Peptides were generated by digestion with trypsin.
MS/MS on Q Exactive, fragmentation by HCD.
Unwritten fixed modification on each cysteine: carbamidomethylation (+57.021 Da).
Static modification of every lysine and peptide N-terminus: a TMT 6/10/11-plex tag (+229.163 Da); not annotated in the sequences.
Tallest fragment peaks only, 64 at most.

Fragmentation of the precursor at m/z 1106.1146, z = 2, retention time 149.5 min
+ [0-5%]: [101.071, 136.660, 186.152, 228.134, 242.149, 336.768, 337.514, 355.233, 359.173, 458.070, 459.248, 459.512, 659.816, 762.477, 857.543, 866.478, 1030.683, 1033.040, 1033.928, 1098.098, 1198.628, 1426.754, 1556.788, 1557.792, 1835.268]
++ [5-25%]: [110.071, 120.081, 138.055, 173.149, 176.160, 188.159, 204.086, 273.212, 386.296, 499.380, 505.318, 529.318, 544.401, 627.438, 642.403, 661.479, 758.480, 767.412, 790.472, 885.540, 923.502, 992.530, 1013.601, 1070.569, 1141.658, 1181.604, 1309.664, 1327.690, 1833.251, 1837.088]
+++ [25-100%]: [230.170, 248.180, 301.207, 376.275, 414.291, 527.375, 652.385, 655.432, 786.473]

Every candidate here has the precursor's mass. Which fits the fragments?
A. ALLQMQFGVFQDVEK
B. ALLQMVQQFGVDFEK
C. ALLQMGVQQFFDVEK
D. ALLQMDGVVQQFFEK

ALLQMVQQFGVDFEK (B).

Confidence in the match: firm, 99%
Explained peaks: 376.275: y_1, 505.318: y_2, 652.385: y_3, 767.412: y_4, 866.478: y_5, 923.502: y_6, 1070.569: y_7, 1198.628: y_8, 1556.788: y_11, 301.207: b_1, 414.291: b_2, 527.375: b_3, 655.432: b_4, 786.473: b_5, 885.540: b_6, 1013.601: b_7, 1141.658: b_8, 1181.604: y_8-NH3, 1309.664: y_9-NH3, 273.212: a_1, 386.296: a_2, 499.380: a_3, 627.438: a_4, 758.480: a_5, 857.543: a_6, 228.134: int VQ, 242.149: int LQ, 355.233: int LLQ, 359.173: int QMV, 101.071: immonium Q, 120.081: immonium F, 230.170: tag ion, 1557.792: y_11 isotope